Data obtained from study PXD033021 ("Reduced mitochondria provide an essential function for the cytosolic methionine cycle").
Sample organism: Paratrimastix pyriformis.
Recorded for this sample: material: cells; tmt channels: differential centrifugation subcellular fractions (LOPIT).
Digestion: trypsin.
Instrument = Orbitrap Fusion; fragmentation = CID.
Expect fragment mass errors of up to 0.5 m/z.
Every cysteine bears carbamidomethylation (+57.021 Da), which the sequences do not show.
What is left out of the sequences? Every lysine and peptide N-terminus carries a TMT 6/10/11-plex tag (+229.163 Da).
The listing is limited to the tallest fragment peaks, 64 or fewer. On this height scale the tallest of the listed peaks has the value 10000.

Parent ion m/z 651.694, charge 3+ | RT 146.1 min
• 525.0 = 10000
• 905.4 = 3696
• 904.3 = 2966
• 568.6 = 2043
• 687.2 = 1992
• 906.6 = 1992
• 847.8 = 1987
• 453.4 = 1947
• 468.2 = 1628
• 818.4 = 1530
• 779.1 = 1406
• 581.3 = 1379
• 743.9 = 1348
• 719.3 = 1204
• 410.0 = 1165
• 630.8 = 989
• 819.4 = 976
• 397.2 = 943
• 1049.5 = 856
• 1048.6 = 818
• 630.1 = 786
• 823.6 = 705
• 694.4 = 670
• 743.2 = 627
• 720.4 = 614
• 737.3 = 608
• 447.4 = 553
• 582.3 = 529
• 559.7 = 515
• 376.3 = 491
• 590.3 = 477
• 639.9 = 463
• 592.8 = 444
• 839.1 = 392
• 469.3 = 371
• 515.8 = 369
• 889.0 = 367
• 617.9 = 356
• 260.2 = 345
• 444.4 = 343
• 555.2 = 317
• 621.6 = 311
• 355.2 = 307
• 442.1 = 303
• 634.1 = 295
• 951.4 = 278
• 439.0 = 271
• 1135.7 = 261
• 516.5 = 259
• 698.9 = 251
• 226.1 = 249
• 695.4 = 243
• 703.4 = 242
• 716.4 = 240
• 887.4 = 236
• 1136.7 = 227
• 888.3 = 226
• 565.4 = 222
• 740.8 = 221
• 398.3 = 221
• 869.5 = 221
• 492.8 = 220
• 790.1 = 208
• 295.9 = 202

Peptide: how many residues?
15 residues in total.

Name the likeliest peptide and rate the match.
NFVEVSPQELIAHLQ
Match confidence: 99%

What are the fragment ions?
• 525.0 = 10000 y9++
• 905.4 = 3696 b6
• 904.3 = 2966 b14++
• 568.6 = 2043 y10++
• 687.2 = 1992 b10++
• 906.6 = 1992 b6 M+1
• 847.8 = 1987 b13++
• 453.4 = 1947 b6++
• 468.2 = 1628 y4
• 818.4 = 1530 b5
• 779.1 = 1406 b12++
• 581.3 = 1379 y5
• 743.9 = 1348 b11++
• 719.3 = 1204 b4
• 410.0 = 1165 b5++
• 630.8 = 989 b9++
• 819.4 = 976 b5 M+1
• 397.2 = 943 y3
• 1049.5 = 856 unassigned
• 1048.6 = 818 y9
• 630.1 = 786 unassigned
• 823.6 = 705 y7
• 694.4 = 670 y6
• 743.2 = 627 unassigned
• 720.4 = 614 b4 M+1
• 737.3 = 608 unassigned
• 447.4 = 553 unassigned
• 582.3 = 529 y5 M+1
• 559.7 = 515 unassigned
• 376.3 = 491 unassigned
• 590.3 = 477 b3
• 639.9 = 463 unassigned
• 592.8 = 444 unassigned
• 839.1 = 392 unassigned
• 469.3 = 371 y4 M+1
• 515.8 = 369 unassigned
• 889.0 = 367 unassigned
• 617.9 = 356 y11++
• 260.2 = 345 y2
• 444.4 = 343 unassigned
• 555.2 = 317 unassigned
• 621.6 = 311 unassigned
• 355.2 = 307 unassigned
• 442.1 = 303 unassigned
• 634.1 = 295 unassigned
• 951.4 = 278 y8
• 439.0 = 271 unassigned
• 1135.7 = 261 y10
• 516.5 = 259 unassigned
• 698.9 = 251 unassigned
• 226.1 = 249 unassigned
• 695.4 = 243 y6 M+1
• 703.4 = 242 unassigned
• 716.4 = 240 unassigned
• 887.4 = 236 unassigned
• 1136.7 = 227 y10 M+1
• 888.3 = 226 unassigned
• 565.4 = 222 unassigned
• 740.8 = 221 unassigned
• 398.3 = 221 y3 M+1
• 869.5 = 221 unassigned
• 492.8 = 220 unassigned
• 790.1 = 208 unassigned
• 295.9 = 202 unassigned

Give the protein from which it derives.
Heterogeneous nuclear ribonucleoprotein L (PAPYR_4141, A0ABQ8UKL2), residues 27 to 41.

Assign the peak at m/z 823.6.
The signal at m/z 823.6 is annotated y7: the last 7 residues (ELIAHLQ), charge 1+.

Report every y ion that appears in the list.
y2, y3, y4, y5, y6, y7, y8, y9, y10 and y11.

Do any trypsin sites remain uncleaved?
Zero.